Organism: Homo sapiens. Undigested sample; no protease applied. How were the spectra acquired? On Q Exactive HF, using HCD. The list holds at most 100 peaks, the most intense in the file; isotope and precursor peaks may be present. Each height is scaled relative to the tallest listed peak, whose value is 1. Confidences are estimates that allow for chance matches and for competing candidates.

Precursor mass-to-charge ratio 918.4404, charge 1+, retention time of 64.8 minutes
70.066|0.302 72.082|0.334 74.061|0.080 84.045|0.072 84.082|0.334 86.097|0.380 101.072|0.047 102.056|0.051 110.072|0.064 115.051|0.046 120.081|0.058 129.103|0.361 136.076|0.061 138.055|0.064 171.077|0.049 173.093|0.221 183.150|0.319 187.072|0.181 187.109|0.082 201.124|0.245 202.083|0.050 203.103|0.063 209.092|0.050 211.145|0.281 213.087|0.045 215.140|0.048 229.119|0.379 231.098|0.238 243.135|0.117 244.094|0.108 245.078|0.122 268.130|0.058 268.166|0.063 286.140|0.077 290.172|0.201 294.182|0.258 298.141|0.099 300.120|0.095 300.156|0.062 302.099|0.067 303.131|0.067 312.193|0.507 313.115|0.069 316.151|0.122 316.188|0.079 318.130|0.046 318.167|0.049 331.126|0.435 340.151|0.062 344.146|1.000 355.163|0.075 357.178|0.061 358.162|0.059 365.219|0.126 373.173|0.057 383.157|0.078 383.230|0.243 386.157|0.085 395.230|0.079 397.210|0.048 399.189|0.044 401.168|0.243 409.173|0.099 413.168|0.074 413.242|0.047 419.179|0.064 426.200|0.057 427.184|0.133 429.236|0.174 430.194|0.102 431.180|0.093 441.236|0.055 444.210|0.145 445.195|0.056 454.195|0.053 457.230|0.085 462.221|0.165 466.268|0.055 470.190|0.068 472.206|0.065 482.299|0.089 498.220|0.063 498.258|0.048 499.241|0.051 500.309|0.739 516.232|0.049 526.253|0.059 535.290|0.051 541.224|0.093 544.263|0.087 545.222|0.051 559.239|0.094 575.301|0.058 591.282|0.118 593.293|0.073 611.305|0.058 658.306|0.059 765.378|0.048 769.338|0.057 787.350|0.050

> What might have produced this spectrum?
VEDLSGGEL (prob. 85%) or anything else (prob. 15%)

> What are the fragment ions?
318.167 -> y3, 462.221 -> y5, 575.301 -> y6, 229.119 -> b2, 344.146 -> b3, 457.230 -> b4, 544.263 -> b5, 658.306 -> b7, 787.350 -> b8, 243.135 -> y2-H2O, 300.156 -> y3-H2O, 357.178 -> y4-H2O, 444.210 -> y5-H2O, 526.253 -> b5-H2O, 769.338 -> b8-H2O, 201.124 -> a2, 316.151 -> a3, 429.236 -> a4, 202.083 -> internal SGG, 244.094 -> internal GGE, 331.126 -> internal SGGE, 340.151 -> internal EDL-H2O, 358.162 -> internal EDL, 373.173 -> internal DLSG, 445.195 -> internal EDLS, 72.082 -> immonium V, 84.045 -> immonium E-H2O, 86.097 -> immonium L/I, 102.056 -> immonium E

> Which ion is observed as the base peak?
The identity of the m/z 344.146 peak is b3: the first 3 residues (VED), charge 1+.

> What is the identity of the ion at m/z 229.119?
m/z 229.119 represents b2, namely the first 2 residues (VE), charge 1+.